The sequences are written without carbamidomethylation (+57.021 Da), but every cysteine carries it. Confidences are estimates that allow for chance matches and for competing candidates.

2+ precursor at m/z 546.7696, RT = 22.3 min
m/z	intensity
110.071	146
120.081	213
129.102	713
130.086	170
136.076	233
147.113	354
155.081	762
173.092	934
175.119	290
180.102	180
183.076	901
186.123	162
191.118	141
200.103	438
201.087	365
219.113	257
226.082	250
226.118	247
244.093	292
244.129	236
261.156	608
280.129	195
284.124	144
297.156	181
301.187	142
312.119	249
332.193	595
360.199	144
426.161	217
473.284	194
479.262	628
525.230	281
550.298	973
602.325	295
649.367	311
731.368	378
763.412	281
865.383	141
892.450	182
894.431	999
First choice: EAENVAFANK (0.99)
Molecular formula: C47H73N13O17
Calculated monoisotopic mass: 1091.5247 Da
Mass error: -0.1 ppm
Explained intensity: 63%
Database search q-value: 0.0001
Annotation:
147.113 y1
261.156 y2
332.193 y3
479.262 y4
550.298 y5
649.367 y6
763.412 y7
892.450 y8
201.087 b2
129.102 y1-H2O
130.086 y1-NH3
244.129 y2-NH3
183.076 b2-H2O
312.119 b3-H2O
426.161 b4-H2O
525.230 b5-H2O
173.092 a2
191.118 int(AF-CO)
219.113 int(AF)
226.082 int(EN-H2O)
244.093 int(EN)
120.081 Imm-F
Further peaks fit a co-eluting peptide: AQYEEIANR (2+, m/z 547.27): y1 175.119, b2 200.103, y3 360.199, y4 473.284, y5 602.325, y6 731.368, y7 894.431

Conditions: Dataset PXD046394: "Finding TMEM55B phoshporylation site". Organism of origin: Homo sapiens. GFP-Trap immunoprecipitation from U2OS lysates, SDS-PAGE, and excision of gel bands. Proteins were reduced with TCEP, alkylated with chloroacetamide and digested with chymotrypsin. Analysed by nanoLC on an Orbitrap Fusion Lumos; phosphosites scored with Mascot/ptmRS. Sample details: strain: U2OS; material: cells; genotype: TMEM55B wild type-GFP expression (adenovirus); extract: GFP pull-down, gel band, chymotrypsin digest. Spectra were acquired by HCD fragmentation; the instrument was Orbitrap Fusion Lumos.